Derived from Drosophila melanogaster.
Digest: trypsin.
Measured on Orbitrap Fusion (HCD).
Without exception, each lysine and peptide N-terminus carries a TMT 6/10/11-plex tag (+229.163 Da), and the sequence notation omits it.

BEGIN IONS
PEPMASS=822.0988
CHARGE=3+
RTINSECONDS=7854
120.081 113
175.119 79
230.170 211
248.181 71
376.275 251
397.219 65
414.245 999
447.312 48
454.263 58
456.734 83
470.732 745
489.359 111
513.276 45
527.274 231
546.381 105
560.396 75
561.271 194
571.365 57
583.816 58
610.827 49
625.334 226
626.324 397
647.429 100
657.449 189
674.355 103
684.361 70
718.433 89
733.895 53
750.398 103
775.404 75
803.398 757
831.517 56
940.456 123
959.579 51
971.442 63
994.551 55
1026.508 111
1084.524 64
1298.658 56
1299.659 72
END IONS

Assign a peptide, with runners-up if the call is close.
SEDLEHLITLLETDPDPAAR [confident, 99%]

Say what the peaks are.
- y1, 175.119
- whole tag, 230.170
- y4-17, 397.219
- y4, 414.245
- b6^2, 470.732
- b7^2, 527.274
- b3, 561.271
- b8^2, 583.816
- b9-18^2, 625.334
- y6, 626.324
- b4, 674.355
- a5, 775.404
- b5, 803.398
- b6, 940.456
- y9, 971.442
- y10, 1084.524
- y12, 1298.658
- y12+i, 1299.659

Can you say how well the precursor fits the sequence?
The computed m/z is 822.0971; the error is therefore +2.0 ppm.

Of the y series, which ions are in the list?
y1, y4, y6, y9, y10 and y12.

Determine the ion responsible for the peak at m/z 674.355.
Ion: b4. m/z: 674.355. Corresponds to the first 4 residues (SEDL), charge 1+.